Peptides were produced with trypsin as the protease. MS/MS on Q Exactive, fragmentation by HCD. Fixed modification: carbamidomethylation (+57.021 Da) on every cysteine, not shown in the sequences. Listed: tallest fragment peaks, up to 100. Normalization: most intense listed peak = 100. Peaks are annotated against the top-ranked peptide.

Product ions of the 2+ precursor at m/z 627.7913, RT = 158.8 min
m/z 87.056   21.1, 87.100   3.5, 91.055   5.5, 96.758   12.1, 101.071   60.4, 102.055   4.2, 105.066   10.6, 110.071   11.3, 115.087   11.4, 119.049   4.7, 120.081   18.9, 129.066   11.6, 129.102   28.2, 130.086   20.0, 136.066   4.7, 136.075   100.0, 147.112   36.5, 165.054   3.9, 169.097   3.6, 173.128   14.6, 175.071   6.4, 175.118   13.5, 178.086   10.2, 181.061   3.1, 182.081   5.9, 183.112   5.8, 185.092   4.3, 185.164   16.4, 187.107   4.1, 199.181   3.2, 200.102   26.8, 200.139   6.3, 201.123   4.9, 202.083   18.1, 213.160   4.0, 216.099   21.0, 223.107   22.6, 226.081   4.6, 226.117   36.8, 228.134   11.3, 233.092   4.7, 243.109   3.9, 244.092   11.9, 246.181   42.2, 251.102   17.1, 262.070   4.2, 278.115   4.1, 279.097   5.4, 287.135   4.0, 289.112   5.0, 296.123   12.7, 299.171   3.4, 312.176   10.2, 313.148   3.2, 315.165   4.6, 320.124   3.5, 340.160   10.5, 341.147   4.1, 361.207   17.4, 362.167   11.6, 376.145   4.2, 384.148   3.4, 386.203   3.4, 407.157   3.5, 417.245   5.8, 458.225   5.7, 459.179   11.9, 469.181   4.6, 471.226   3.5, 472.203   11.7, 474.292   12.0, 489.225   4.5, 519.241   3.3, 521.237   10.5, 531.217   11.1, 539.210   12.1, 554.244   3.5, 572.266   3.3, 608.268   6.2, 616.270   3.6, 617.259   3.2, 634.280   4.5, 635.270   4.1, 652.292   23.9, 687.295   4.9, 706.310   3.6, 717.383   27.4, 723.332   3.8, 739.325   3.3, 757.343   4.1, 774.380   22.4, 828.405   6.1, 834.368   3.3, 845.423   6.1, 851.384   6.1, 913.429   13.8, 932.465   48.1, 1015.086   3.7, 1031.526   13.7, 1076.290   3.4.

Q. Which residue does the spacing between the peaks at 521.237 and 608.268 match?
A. Peak-to-peak difference 87.031; matches serine (S), residue mass 87.032.

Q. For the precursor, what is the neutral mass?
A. Neutral mass: 1253.568 Da; formula: (m/z − 1.00728) × 2.

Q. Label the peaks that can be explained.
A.
| m/z | ion |
|---|---|
| 182.08 | y1 +Y |
| 296.12 | y2 +N |
| 521.24 | y4 +PQ |
| 608.27 | y5 +S |
| 200.10 | b2 +QA |
| 287.14 | b3 +S |
| 278.12 | y2-H2O |
| 279.10 | y2-NH3 |
| 407.16 | y3-NH3 |
| 384.15 | b4-NH3 |
| 531.22 | b5-NH3 |
| 101.07 | a1 |
| 313.15 | internal SPQ |
| 340.16 | internal PQN |
| 87.06 | immonium N |
| 120.08 | immonium F |
| 136.08 | immonium Y |

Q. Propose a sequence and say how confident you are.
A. QASNFVSPQNY [98%]
Another precursor seems to contribute: YSSSNIAQVSQNEIDVK [z=3] - y1 147.11, y2 246.18, b2 251.10, y3 361.21, y4 474.29, b5 539.21, b6 652.29, b7 723.33, b8 851.38, y8 932.47